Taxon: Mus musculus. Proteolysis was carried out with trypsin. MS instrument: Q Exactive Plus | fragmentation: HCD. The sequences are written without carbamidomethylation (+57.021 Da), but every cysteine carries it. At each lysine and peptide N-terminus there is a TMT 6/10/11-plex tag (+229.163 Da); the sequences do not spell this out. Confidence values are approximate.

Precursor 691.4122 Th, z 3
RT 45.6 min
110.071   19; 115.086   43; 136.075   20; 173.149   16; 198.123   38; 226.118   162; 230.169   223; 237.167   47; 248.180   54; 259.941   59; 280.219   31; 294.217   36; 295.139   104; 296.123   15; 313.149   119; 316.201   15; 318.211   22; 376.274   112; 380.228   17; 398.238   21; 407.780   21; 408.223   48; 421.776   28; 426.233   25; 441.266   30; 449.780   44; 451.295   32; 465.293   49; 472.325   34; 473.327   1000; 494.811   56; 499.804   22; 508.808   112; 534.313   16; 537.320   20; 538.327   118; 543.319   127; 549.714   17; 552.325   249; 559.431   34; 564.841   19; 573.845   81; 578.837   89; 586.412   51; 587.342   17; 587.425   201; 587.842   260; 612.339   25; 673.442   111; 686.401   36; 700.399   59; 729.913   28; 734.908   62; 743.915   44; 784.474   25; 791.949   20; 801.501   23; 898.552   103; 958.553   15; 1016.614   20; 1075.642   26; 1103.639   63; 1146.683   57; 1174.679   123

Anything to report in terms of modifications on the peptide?
Negative.

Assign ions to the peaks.
376.274	y1 +K
473.327	y2 +P
237.167	y2²⁺
586.412	y3 +I
673.442	y4 +S
801.501	y5 +Q
898.552	y6 +P
449.780	y6²⁺
587.425	b1 +K
294.217	b1²⁺
421.776	b4²⁺ +PAS
465.293	b5²⁺ +S
1016.614	b6 +S
508.808	b6²⁺
1103.639	b7 +S
552.325	b7²⁺
1174.679	b8 +A
587.842	b8²⁺
700.399	b10²⁺ +PQ
743.915	b11²⁺ +S
784.474	y5-NH3
441.266	y6-NH3²⁺
499.804	b6-H2O²⁺
543.319	b7-H2O²⁺
578.837	b8-H2O²⁺
734.908	b11-H2O²⁺
791.949	b12-NH3²⁺
559.431	a1
1075.642	a7
1146.683	a8
198.123	internal PQ-CO
226.118	internal PQ
295.139	internal PQS-H2O
313.149	internal PQS
426.233	internal PQSI
230.169	intact tag

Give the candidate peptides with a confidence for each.
  KPASSSSAPQSIPK (confidence 99%)

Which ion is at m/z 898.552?
m/z 898.552 represents y6, namely the last 6 residues (PQSIPK), charge 1+.

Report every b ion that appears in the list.
b1, b4, b5, b6, b7, b8, b10 and b11.

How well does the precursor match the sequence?
Theoretical m/z = 691.4155, thus error = -4.7 ppm.